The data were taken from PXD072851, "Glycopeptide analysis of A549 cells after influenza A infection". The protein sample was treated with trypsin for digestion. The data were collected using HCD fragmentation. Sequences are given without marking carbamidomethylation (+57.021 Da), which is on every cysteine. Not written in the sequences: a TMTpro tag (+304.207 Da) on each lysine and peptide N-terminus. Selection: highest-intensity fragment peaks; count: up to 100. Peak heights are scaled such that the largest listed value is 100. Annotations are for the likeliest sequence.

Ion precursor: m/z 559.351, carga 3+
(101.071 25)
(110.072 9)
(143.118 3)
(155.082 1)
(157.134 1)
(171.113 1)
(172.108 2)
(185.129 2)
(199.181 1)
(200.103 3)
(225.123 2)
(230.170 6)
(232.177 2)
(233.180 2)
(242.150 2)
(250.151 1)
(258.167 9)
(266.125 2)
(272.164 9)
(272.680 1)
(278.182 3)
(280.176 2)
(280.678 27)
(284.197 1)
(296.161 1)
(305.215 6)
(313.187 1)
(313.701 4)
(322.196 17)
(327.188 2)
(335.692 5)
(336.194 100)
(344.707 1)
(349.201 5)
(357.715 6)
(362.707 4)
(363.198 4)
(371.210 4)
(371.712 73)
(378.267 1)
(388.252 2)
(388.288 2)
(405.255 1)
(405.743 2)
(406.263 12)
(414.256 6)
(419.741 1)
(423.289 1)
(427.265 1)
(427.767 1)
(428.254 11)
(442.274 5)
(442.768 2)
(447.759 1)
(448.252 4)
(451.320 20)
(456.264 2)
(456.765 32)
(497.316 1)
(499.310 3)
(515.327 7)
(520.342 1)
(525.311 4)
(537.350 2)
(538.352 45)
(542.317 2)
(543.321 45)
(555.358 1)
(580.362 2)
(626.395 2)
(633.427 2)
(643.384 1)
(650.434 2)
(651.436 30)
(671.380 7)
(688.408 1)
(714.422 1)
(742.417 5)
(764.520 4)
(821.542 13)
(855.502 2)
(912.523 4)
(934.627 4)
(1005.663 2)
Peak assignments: 101.071 (Imm-Q) | 110.072 (Imm-H) | 143.118 (internal LG-CO) | 157.134 (internal AL-CO) | 171.113 (internal LG) | 172.108 (internal QA-CO) | 185.129 (internal AL) | 200.103 (internal QA) | 242.150 (internal ALG) | 266.125 (internal HQ) | 272.164 (b2++) | 284.197 (internal LGI) | 305.215 (tag ion) | 313.187 (internal QAL) | 327.188 (b3-H2O++) | 336.194 (b3++) | 362.707 (b4-H2O++) | 363.198 (b4-NH3++) | 371.712 (b4++) | 378.267 (a1) | 406.263 (b1) | 419.741 (b5-NH3++) | 428.254 (b5++) | 447.759 (b6-H2O++) | 448.252 (b6-NH3++) | 451.320 (y1) | 456.765 (b6++) | 515.327 (a2) | 520.342 (y2-H2O) | 525.311 (b2-H2O) | 538.352 (y2) | 543.321 (b2) | 633.427 (y3-H2O) | 643.384 (a3) | 651.436 (y3) | 671.380 (b3) | 714.422 (a4) | 742.417 (b4) | 764.520 (y4) | 821.542 (y5) | 855.502 (b5) | 912.523 (b6) | 934.627 (y6) | 1005.663 (y7)
Sequence: THQALGILSK, almost certain
Molecular formula: C63[13C]14H132N16[15N]4O20; Calculated mass: 1675.0278 Da; Share of listed intensity explained: 78%; Neutral mass: 1675.031 Da; Order not fixed by the main ion series: none